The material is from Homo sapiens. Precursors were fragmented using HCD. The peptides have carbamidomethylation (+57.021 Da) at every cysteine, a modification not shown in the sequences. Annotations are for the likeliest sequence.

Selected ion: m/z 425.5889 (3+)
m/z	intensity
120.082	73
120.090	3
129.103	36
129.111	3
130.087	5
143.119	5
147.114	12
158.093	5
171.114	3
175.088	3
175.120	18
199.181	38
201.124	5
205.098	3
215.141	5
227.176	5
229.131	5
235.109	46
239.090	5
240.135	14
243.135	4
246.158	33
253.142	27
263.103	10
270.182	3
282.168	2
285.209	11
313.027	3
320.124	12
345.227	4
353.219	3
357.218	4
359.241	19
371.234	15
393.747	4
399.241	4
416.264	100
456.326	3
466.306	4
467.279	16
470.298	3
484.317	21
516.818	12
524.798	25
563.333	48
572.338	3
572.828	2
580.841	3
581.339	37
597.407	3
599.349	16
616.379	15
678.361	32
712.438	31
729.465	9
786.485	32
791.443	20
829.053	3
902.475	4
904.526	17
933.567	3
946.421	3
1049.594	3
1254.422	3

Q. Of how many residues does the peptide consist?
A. Its length is 11 residues.

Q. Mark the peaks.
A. 175.120 y1 +R, 246.158 y2 +A, 359.241 y3 +L, 416.264 y4 +G, 563.333 y5 +F, 282.168 y5++, 678.361 y6 +D, 791.443 y7 +I, 904.526 y8 +I, 516.818 y9++ +K, 243.135 b2 +Q(+0.98)I, 371.234 b3 +K, 484.317 b4 +I, 597.407 b5 +I, 712.438 b6 +D, 158.093 y1-NH3, 229.131 y2-NH3, 399.241 y4-NH3, 353.219 b3-H2O, 466.306 b4-H2O, 215.141 a2, 143.119 int(GL-CO), 171.114 int(GL), 199.181 int(II-CO), 205.098 int(FG), 227.176 int(II), 235.109 int(DF-CO), 263.103 int(DF), 320.124 int(DFG), 470.298 int(KIID), 120.082 imm. F

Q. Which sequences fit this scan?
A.
1) Q(+0.98)IKIIDFGLAR, 95%

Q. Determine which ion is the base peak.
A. m/z 416.264 is due to y4, that is, the last 4 residues (GLAR), charge 1+.

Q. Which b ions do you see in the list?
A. b2, b3, b4, b5 and b6.

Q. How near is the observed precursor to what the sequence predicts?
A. The m/z should be 425.5871 in theory, so the error is +4.3 ppm.

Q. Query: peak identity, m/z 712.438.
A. The peak at m/z 712.438 comes from b6, that is, the first 6 residues (QIKIID), charge 1+.